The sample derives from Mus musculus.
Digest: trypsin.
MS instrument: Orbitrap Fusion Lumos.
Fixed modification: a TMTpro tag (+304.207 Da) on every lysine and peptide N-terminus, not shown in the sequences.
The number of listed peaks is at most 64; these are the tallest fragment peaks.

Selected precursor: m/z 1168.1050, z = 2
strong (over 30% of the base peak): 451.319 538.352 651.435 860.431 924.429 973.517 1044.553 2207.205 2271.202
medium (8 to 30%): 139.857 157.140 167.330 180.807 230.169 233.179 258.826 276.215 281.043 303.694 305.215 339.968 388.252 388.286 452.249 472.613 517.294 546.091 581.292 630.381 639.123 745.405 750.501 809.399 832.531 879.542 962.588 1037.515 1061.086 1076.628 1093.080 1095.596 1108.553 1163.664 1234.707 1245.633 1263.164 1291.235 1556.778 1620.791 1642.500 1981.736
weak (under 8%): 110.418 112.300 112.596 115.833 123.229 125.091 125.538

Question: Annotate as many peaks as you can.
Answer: [(451.319, "y1"), (538.352, "y2"), (651.435, "y3"), (750.501, "y4"), (879.542, "y5"), (452.249, "b1"), (581.292, "b2"), (809.399, "b4"), (924.429, "b5"), (1037.515, "b6"), (1108.553, "b7"), (962.588, "y6-CH4SO"), (1076.628, "y7-CH4SO"), (1163.664, "y8-CH4SO"), (517.294, "b2-CH4SO"), (630.381, "b3-CH4SO"), (745.405, "b4-CH4SO"), (860.431, "b5-CH4SO"), (973.517, "b6-CH4SO"), (1044.553, "b7-CH4SO"), (1245.633, "b9-CH4SO"), (305.215, "cleaved tag")]

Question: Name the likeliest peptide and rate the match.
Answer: M[Oxidation]EIDDLASNM[Oxidation]EVISK
Confidence in the match: 0.99